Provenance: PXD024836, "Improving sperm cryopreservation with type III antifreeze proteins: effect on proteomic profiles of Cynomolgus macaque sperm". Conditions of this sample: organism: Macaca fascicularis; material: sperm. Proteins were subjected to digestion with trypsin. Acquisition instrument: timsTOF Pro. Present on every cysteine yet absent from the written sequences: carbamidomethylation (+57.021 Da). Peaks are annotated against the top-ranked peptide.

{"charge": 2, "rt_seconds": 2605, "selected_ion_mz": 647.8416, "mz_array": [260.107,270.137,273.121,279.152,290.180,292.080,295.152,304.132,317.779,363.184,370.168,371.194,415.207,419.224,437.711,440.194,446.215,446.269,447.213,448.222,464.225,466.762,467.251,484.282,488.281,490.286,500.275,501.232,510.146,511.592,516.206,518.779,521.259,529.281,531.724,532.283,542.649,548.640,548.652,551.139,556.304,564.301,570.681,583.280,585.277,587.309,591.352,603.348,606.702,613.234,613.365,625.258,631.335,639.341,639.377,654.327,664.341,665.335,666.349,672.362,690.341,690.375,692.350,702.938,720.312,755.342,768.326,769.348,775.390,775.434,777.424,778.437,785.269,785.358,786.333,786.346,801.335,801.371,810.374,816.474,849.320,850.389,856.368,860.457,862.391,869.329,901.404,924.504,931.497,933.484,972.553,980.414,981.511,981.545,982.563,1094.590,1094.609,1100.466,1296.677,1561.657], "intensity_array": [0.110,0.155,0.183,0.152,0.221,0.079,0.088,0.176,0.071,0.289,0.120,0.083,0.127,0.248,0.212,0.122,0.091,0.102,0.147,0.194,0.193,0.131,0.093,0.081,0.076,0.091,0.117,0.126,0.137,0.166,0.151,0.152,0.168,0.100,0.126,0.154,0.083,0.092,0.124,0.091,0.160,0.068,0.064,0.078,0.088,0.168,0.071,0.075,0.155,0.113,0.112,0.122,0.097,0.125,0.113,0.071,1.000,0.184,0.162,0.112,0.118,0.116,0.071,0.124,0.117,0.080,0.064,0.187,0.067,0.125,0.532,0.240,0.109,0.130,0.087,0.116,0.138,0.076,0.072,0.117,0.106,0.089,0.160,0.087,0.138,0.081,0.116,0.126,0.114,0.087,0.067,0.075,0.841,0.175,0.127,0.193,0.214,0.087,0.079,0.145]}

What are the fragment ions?
363.184 is y3, 464.225 is y4, 664.341 is y6, 777.424 is y7, 924.504 is y8, 981.511 is y9, 1094.609 is y10, 371.194 is b4, 631.335 is b6, 446.215 is y4-18, 447.213 is y4-17, 639.341 is p-17^2+, 419.224 is internal GFLT

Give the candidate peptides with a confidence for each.
AEIGFLTVTSEK
Confidence in the match: secure, 99%

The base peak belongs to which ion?
m/z 664.341 is identified as y6, representing the last 6 residues (TVTSEK), charge 1+.

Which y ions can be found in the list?
y3, y4, y6, y7, y8, y9 and y10.

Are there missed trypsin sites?
Missed cleavages: none.